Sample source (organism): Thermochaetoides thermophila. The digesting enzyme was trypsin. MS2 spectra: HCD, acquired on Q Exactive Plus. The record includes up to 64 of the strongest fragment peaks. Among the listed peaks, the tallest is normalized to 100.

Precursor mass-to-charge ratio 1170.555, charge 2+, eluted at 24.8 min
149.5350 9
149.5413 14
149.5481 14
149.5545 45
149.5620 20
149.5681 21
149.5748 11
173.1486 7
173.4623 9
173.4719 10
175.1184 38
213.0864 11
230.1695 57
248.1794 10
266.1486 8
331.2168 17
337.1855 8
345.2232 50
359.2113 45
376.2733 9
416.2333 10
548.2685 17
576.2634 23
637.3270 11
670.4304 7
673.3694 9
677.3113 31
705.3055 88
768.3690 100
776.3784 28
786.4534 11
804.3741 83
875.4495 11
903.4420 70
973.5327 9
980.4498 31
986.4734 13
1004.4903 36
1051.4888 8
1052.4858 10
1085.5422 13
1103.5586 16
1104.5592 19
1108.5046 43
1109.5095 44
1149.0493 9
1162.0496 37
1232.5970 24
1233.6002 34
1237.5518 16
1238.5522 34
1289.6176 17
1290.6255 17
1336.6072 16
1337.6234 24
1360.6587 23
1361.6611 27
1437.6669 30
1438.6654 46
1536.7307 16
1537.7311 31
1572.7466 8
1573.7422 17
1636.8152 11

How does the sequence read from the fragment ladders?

The precursor appears at m/z 1170.555 with charge 2+; its neutral mass is 2339.095 Da.

y series, C-terminal residue first, counted from water plus a proton (19.018):
y1 175.1184: +156.1006 = R
y3 345.2232: +170.1048 = a gap that may be A + V, or G + L/I (this step gives no order)
y5 637.3270: +292.1038 = a gap that may be E + Y (this step gives no order)
y6 768.3690: +131.0420 = M
y8 980.4498: +212.0808 = a gap that may be D + P (this step gives no order)
y9 1051.4888: +71.0390 = A
y10 1108.5046: +57.0158 = G
y11 1237.5518: +129.0472 = E
y12 1336.6072: +99.0554 = V
y13 1437.6669: +101.0597 = T
y14 1536.7307: +99.0638 = V
From the last y ion to the whole peptide (MH+): 803.37 = residues not identified by this step

b series, N-terminal end first, starting from the mass of a proton (1.007):
b1 359.2113: +358.2040 = E with the terminal +229.16
b2 416.2333: +57.0220 = G
b3 576.2634: +160.0301 = C(+57.02)
b4 705.3055: +129.0421 = E
b5 804.3741: +99.0686 = V
b6 903.4420: +99.0679 = V
b7 1004.4903: +101.0483 = T
b8 1103.5586: +99.0683 = V
b9 1232.5970: +129.0384 = E
b10 1289.6176: +57.0206 = G
b11 1360.6587: +71.0411 = A
b13 1572.7466: +212.0879 = a gap that may be D + P (this step gives no order)

Combined: [+229.1629]-EGC[+57.0215]EVVTVEGA<212.0879>M<292.1038><170.1048>R. These steps give only the mass of each gap.

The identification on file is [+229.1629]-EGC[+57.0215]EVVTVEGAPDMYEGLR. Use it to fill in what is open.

PD accounts for the 212.0879 gap (calc. 212.080).
YE accounts for the 292.1038 gap (calc. 292.106).
GL accounts for the 170.1048 gap (calc. 170.106).
Peptide mass: 2339.098 Da (calculated).

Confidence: confident
Peak assignments: y1 = 175.1184 | int PD = 213.0864 | whole tag = 230.1695 | a1 = 331.2168 | y3 = 345.2232 | b1 = 359.2113 | b2 = 416.2333 | a3 = 548.2685 | b3 = 576.2634 | y5 = 637.3270 | a4 = 677.3113 | b4 = 705.3055 | y6 = 768.3690 | a5 = 776.3784 | b5 = 804.3741 | a6 = 875.4495 | b6 = 903.4420 | y8 = 980.4498 | b7-H2O = 986.4734 | b7 = 1004.4903 | y9 = 1051.4888 | y9 iso1 = 1052.4858 | b8-H2O = 1085.5422 | b8 = 1103.5586 | b8 iso1 = 1104.5592 | y10 = 1108.5046 | y10 iso1 = 1109.5095 | p-NH3^2 = 1162.0496 | b9 = 1232.5970 | b9 iso1 = 1233.6002 | y11 = 1237.5518 | b10 = 1289.6176 | b10 iso1 = 1290.6255 | y12 = 1336.6072 | b11 = 1360.6587 | b11 iso1 = 1361.6611 | y13 = 1437.6669 | y13 iso1 = 1438.6654 | y14 = 1536.7307 | b13 = 1572.7466